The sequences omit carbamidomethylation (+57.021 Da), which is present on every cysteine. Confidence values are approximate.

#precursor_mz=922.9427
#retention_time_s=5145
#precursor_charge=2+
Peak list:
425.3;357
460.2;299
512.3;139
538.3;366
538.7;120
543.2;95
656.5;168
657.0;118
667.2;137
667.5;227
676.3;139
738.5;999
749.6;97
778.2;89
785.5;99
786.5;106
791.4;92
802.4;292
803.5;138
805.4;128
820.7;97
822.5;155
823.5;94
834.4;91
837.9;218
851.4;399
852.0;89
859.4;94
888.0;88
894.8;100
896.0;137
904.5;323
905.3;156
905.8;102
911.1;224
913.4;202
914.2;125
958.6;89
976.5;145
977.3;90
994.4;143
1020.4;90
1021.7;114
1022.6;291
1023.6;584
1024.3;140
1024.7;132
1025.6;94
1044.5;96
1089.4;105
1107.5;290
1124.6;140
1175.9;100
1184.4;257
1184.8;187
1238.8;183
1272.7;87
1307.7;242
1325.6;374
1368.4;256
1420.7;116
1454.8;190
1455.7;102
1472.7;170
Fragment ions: 425.3 y3 +YSR | 538.3 y4 +L | 667.5 y5 +E | 738.5 y6 +A | 851.4 y7 +I | 1023.6 y9 +TA | 512.3 y9^2+ | 1124.6 y10 +T | 1238.8 y11 +N | 1325.6 y12 +S | 1472.7 y13 +M[Oxidation] | 802.4 y14^2+ +M | 822.5 b8 | 994.4 b10 +TA | 1107.5 b11 +I | 1307.7 b13 +AE | 1420.7 b14 +L | 834.4 y7-NH3 | 805.4 b8-NH3 | 976.5 b10-H2O | 914.2 precursor-H2O^2+ | 823.5 b8 isotope | 977.3 b10-H2O isotope
Proposed peptide: AVAMM[Oxidation]SNTTAIAELYSR
Assignment confidence: highly likely
Competing matches: AVAM[Oxidation]MSNTTAIAELYSR (less likely)
Mods: oxidation on M5; Monoisotopic mass: 1843.8808 Da; Mass error: -5.4 ppm; Intensity explained: 50%; Bond coverage: 11 of 16; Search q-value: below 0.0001; Stretches of unproven order: A1-A3, T9-A10, Y15-R17

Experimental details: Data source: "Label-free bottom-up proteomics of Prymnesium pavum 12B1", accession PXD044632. Species sampled: Prymnesium parvum. Conditions of this sample: strain: 12B1; material: lyophilized cell pellet; extract: tryptic peptides (urea/SDS lysate). Proteins were proteolysed with trypsin. Setup: Orbitrap Fusion, CID. Fragments were measured at unit resolution, so match them within 0.5 m/z.